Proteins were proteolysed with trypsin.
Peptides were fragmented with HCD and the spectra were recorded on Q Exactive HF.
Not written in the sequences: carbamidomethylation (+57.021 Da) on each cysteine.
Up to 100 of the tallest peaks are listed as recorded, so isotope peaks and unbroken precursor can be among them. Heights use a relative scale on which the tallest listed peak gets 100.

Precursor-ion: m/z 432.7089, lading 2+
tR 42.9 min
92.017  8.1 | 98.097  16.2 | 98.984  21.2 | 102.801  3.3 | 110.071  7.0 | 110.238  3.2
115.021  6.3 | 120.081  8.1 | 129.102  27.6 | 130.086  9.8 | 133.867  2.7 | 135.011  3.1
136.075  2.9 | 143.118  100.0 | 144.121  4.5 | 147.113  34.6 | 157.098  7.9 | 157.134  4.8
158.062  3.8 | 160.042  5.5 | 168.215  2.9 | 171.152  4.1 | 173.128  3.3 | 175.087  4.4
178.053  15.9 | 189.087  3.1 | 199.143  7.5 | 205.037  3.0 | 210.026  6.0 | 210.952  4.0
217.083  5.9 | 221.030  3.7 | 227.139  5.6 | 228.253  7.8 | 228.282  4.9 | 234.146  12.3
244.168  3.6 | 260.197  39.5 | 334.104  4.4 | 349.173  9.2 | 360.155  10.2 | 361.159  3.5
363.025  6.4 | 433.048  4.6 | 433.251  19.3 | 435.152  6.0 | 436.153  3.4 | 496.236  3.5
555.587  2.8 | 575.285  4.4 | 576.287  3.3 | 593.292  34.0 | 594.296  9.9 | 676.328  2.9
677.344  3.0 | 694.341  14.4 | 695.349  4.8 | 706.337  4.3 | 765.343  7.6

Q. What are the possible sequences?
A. VGDPFDSK
Confidence: firm

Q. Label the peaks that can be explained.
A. 120.081: Imm-F | 129.102: a(2) | 130.086: y(1)-NH3 | 147.113: y(1) | 157.098: b(2) | 234.146: y(2) | 349.173: y(3) | 360.155: int DPF | 361.159: int DPF 13C | 496.236: y(4) | 575.285: y(5)-H2O | 576.287: y(5)-H2O 13C | 593.292: y(5) | 594.296: y(5) 13C | 765.343: y(7)

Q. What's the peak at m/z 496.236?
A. m/z 496.236 corresponds to y(4), i.e. the last 4 residues (FDSK), charge 1+.

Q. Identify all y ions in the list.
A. y1, y2, y3, y4, y5 and y7.

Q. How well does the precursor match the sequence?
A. The expected m/z is 432.7085, making the error +0.9 ppm.